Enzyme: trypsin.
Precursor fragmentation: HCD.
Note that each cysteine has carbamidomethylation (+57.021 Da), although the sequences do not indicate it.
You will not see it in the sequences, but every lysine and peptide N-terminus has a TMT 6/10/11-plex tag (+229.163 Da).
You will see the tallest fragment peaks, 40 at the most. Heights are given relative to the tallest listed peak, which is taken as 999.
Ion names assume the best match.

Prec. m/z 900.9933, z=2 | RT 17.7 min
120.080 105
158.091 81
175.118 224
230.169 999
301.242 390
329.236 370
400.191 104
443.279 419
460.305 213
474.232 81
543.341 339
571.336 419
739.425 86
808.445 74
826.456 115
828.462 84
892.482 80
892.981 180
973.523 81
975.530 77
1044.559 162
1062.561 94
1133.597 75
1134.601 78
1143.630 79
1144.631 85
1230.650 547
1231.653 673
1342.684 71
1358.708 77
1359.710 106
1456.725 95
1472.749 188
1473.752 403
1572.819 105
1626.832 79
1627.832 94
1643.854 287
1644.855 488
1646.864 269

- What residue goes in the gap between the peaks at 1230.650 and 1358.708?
  For a gap of 128.058, the match is glutamine (Q), with residue mass 128.059.

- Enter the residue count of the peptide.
  Its length is 15 residues.

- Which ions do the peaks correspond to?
  175.12: y(1) +R, 828.46: y(8), 975.53: y(9) +F, 1062.56: y(10) +S, 1133.60: y(11) +A, 1230.65: y(12) +P, 1358.71: y(13) +Q, 1472.75: y(14) +N, 329.24: b(1) +V, 443.28: b(2) +N, 571.34: b(3) +Q, 739.43: b(5) +PA, 826.46: b(6) +S, 973.52: b(7) +F, 1044.56: b(8) +A, 1143.63: b(9) +V, 158.09: y(1)-NH3, 400.19: y(4)-NH3, 808.45: b(6)-H2O, 301.24: a(1), 543.34: a(3), 892.48: prec-NH3²⁺, 474.23: int(PASFA), 120.08: imm F, 230.17: whole tag, 1134.60: y(11) isotope, 1144.63: b(9) isotope, 1231.65: y(12) isotope, 1359.71: y(13) isotope

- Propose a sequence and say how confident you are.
  VNQPASFAVQLNGAR (0.99)

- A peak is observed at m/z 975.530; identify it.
  m/z 975.530 corresponds to y(9), i.e. the last 9 residues (FAVQLNGAR), charge 1+.

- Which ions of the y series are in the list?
  y1, y8, y9, y10, y11, y12, y13 and y14.

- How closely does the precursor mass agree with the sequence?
  Compared with the calculated m/z (900.9995), the error amounts to -6.9 ppm.